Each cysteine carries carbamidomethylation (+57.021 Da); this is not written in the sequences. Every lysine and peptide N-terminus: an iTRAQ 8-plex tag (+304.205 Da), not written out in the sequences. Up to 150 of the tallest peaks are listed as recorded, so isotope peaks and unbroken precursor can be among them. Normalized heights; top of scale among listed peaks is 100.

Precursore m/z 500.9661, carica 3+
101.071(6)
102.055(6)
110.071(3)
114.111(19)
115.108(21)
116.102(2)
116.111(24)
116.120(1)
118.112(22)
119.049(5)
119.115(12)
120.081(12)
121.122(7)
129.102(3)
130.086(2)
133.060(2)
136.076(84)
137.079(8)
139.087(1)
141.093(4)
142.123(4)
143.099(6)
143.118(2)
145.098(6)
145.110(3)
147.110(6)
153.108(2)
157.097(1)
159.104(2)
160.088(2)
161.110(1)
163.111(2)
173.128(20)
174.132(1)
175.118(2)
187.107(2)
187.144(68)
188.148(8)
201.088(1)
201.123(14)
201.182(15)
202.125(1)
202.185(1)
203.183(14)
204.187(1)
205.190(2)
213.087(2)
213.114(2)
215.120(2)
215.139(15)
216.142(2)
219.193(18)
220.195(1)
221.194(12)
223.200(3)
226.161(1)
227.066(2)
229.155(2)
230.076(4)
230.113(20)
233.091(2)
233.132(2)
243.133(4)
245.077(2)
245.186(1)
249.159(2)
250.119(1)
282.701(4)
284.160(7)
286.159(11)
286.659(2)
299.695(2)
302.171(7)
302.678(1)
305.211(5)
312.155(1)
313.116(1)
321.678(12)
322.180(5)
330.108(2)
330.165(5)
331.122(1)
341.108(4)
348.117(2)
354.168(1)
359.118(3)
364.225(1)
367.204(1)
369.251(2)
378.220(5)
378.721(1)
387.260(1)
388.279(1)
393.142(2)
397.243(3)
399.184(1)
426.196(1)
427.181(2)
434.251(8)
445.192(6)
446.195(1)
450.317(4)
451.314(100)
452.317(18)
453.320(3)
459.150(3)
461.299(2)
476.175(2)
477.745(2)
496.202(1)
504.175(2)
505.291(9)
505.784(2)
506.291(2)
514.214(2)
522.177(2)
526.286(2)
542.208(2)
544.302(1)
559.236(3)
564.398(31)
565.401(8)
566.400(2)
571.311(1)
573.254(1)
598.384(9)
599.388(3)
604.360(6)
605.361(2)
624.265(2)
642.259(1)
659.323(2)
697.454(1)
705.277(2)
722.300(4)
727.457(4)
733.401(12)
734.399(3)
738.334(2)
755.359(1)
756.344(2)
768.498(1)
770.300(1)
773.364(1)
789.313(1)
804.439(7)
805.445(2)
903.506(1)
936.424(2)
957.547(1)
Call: EAVEAVFK, high, 99%
Molecular formula: C55[13C]14H113N15[15N]2O19
Bond coverage: 7 of 7
Protein match: Crustacean calcium-binding protein 23 (C7M84_003730, A0A3R7QTG8)
Position in protein: 322-329
Taxon: Penaeus vannamei
Residues whose order the peaks leave open: none
Assignments: 102.055 (Imm-E), 114.111 (reporter), 115.108 (reporter), 116.102 (reporter), 116.111 (reporter), 116.120 (reporter), 118.112 (reporter), 119.115 (reporter), 121.122 (reporter), 226.161 (y1++), 299.695 (y2++), 305.211 (cleaved tag), 434.251 (b1), 451.314 (y1), 452.317 (y1 isotope), 453.320 (y1 2nd isotope), 505.291 (b2), 506.291 (b2 isotope), 598.384 (y2), 599.388 (y2 isotope), 604.360 (b3), 605.361 (b3 isotope), 697.454 (y3), 733.401 (b4), 734.399 (b4 isotope), 768.498 (y4), 804.439 (b5), 805.445 (b5 isotope), 903.506 (b6)

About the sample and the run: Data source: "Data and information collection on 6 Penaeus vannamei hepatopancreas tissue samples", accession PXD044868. Derived from Penaeus vannamei. The sample: material: hepatopancreas; treatment: white spot syndrome virus infection; time: 12 h post infection. Proteolytic enzyme: trypsin. Mass spectrometer: Q Exactive HF.